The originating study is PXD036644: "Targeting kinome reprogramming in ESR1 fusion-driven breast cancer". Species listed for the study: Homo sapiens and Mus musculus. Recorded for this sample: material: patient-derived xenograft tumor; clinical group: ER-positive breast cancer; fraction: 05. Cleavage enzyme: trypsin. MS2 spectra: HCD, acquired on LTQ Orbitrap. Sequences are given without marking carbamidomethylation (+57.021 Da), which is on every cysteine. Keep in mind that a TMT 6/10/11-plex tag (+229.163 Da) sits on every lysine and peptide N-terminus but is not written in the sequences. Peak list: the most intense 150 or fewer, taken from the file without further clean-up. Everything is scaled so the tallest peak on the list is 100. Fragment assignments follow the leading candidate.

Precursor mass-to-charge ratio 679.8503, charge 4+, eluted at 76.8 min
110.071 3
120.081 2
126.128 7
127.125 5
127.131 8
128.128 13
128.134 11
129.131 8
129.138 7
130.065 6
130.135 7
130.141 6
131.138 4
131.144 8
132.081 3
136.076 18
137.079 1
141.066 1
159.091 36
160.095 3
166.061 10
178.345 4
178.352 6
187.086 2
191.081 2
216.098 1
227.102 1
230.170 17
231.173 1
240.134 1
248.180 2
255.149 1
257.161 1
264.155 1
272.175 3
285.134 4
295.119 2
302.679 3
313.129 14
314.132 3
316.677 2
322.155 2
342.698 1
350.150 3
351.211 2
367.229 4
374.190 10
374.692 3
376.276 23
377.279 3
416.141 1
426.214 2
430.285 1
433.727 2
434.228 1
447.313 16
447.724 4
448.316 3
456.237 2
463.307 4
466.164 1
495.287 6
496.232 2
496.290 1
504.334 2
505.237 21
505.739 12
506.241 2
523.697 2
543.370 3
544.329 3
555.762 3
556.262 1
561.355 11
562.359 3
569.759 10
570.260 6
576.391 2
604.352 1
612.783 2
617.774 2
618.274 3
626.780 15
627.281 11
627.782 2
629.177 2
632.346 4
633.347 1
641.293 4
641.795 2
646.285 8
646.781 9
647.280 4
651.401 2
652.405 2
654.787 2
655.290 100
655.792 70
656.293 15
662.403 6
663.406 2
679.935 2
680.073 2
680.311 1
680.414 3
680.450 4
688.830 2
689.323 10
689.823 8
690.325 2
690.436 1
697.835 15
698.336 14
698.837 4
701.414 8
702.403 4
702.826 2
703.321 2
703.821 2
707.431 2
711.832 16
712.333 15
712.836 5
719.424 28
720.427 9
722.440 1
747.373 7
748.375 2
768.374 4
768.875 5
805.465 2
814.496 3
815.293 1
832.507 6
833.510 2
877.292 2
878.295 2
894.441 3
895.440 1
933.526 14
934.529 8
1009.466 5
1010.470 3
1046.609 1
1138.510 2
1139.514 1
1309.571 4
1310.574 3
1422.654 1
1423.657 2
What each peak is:
y1	376.276
y2	447.313
y3	561.355
y4	662.403
y5	719.424
y6	832.507
b1	367.229
b2	495.287
b3	632.346
b3(2+)	316.677
b4	747.373
b4(2+)	374.190
b5	894.441
b5(2+)	447.724
b6	1009.466
b6(2+)	505.237
b7	1138.510
b7(2+)	569.759
b8(2+)	626.780
b9	1309.571
b9(2+)	655.290
b10	1422.654
b10(2+)	711.832
b11(2+)	768.374
y2-17	430.285
y3-17	544.329
y5-18	701.414
y5-17	702.403
y5-18(2+)	351.211
y6-18	814.496
b6-18(2+)	496.232
b8-18(2+)	617.774
b9-18(2+)	646.285
b9-17(2+)	646.781
b10-18(2+)	702.826
b10-17(2+)	703.321
a3	604.352
internal-TN	216.098
internal-YW-28	322.155
internal-YW	350.150
internal-DENG	416.141
imm H	110.071
imm F	120.081
imm Y	136.076
imm W	159.091
cleaved tag	230.170
tag reporter	126.128
tag reporter	127.125
tag reporter	127.131
tag reporter	128.128
tag reporter	128.134
tag reporter	129.131
tag reporter	129.138
tag reporter	130.135
tag reporter	130.141
tag reporter	131.138
tag reporter	131.144
imm Y M+1	137.079
imm W M+1	160.095
cleaved tag M+1	231.173
b4(2+) M+1	374.692
y1 M+1	377.279
y2 M+1	448.316
b2 M+1	496.290
b6(2+) M+1	505.739
b6(2+) M+2	506.241
y3 M+1	562.359
b7(2+) M+1	570.260
b8-18(2+) M+1	618.274
b8(2+) M+1	627.281
b8(2+) M+2	627.782
b3 M+1	633.347
b9-17(2+) M+1	647.280
b9(2+) M+1	655.792
b9(2+) M+2	656.293
y4 M+1	663.406
b10-17(2+) M+1	703.821
b10(2+) M+1	712.333
b10(2+) M+2	712.836
y5 M+1	720.427
b4 M+1	748.375
b11(2+) M+1	768.875
y6 M+1	833.510
b5 M+1	895.440
b6 M+1	1010.470
b7 M+1	1139.514
b9 M+1	1310.574
b10 M+1	1423.657
Ranking:
#1 HQHDFDENGIIYWIGTNAK (confident)
Chemical formula: C118[13C]8H184N30[15N]2O35; Matched intensity: 77%